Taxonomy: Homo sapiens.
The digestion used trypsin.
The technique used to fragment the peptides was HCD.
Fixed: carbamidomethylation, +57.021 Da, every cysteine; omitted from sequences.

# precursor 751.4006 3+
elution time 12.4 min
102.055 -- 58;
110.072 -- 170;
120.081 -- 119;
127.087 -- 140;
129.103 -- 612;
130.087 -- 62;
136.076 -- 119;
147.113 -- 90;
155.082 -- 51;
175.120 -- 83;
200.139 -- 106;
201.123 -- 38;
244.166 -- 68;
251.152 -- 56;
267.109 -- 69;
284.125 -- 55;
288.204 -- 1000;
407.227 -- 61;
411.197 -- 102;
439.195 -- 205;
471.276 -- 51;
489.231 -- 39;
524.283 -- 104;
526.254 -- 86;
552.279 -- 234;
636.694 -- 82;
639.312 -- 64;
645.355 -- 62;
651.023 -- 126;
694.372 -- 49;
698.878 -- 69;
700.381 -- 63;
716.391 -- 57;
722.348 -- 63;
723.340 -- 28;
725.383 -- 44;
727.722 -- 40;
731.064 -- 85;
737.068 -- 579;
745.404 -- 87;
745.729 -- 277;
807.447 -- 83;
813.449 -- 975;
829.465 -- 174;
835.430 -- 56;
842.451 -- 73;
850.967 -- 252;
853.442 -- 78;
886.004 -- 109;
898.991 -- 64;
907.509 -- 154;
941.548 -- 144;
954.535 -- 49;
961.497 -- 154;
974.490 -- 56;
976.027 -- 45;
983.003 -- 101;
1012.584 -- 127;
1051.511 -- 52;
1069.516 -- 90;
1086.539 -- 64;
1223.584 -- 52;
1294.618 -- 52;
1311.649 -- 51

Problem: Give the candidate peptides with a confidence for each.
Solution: ATEHLSTLSEK[Carbamyl]AKPALEDLR
How sure: near certain, 99%

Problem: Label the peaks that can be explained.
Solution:
175.120	y1
288.204	y2
645.355	y5
716.391	y6
813.449	y7
407.227	y7++
941.548	y8
471.276	y8++
1012.584	y9
700.381	y12++
807.447	y14++
850.967	y15++
907.509	y16++
976.027	y17++
651.023	y17+++
727.722	y19+++
439.195	b4
552.279	b5
639.312	b6
853.442	b8
1069.516	b10
1311.649	b12
983.003	b18++
842.451	y15-NH3++
898.991	y16-NH3++
155.082	b2-H2O
284.125	b3-H2O
722.348	b7-H2O
835.430	b8-H2O
1051.511	b10-H2O
526.254	b10-H2O++
1223.584	b11-NH3
1294.618	b12-NH3
974.490	b18-NH3++
411.197	a4
524.283	a5
745.404	precursor-H2O+++
745.729	precursor-NH3+++
200.139	internal AK
201.123	internal LS
251.152	internal HL
267.109	internal EH
102.055	imm E
110.072	imm H